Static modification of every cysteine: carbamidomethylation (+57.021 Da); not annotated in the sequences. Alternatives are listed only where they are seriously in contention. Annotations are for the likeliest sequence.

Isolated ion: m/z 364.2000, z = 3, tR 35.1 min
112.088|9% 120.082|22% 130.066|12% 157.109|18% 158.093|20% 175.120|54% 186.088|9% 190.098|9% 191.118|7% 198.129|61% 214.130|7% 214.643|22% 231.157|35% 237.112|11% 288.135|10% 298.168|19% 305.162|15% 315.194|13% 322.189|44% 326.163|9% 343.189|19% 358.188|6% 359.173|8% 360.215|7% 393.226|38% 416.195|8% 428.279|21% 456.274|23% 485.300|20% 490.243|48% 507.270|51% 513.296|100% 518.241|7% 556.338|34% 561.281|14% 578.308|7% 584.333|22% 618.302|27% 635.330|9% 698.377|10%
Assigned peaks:
175.12: y1+
322.19: y2+
393.23: y3+
507.27: y4+
578.31: y5+
635.33: y6+
343.19: b2+
456.27: b3+
513.30: b4+
584.33: b5+
698.38: b6+
157.11: y1-H2O+
158.09: y1-NH3+
305.16: y2-NH3+
490.24: y4-NH3+
561.28: y5-NH3+
618.30: y6-NH3+
326.16: b2-NH3+
315.19: a2+
428.28: a3+
485.30: a4+
556.34: a5+
186.09: int AN
112.09: imm. R-NH3
120.08: imm. F
What it could be:
* RWLGANAFR, 90%
PTMs: none
Chemical formula: C50H75N17O11
Calculated mass: 1089.5832 Da
Explained intensity: 74%
Protein match: Beta-glucuronidase (GUSB, P08236)
Location: 374-382
Neutral mass: 1089.578 Da
Residues the ladder does not order: R1-W2

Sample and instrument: This sample is of Homo sapiens origin. The data were collected using HCD fragmentation.